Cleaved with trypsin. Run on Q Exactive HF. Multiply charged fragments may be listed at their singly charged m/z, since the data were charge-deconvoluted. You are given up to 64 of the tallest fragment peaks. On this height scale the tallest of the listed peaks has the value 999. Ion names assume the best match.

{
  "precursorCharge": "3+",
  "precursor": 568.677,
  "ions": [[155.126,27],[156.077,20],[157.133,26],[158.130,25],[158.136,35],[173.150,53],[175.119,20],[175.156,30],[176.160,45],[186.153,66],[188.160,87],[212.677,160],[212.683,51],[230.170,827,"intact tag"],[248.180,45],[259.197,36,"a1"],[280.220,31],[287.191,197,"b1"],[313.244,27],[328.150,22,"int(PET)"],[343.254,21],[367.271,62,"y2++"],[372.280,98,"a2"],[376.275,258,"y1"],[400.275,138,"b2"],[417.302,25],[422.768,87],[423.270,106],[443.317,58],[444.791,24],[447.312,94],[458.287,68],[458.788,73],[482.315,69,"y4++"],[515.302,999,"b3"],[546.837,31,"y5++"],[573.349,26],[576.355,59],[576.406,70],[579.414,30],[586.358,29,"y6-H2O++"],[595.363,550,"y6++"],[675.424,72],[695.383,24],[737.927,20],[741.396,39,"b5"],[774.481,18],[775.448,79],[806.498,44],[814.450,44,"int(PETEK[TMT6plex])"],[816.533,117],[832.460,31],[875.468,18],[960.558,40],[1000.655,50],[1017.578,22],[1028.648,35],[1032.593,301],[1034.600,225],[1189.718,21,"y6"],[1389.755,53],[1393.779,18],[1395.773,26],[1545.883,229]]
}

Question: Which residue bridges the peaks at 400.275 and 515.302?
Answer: Peak-to-peak difference 115.027; matches aspartate (D), residue mass 115.027.

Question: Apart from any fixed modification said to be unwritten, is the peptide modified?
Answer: Yes. What should be reported: a TMT 6/10/11-plex tag on the N-terminus, a TMT 6/10/11-plex tag on K8 and a TMT 6/10/11-plex tag on K9.

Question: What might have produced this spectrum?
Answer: [TMT6plex]-GLDPETEK[TMT6plex]K[TMT6plex] (prob. 0.99)

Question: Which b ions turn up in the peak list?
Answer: b1, b2, b3 and b5.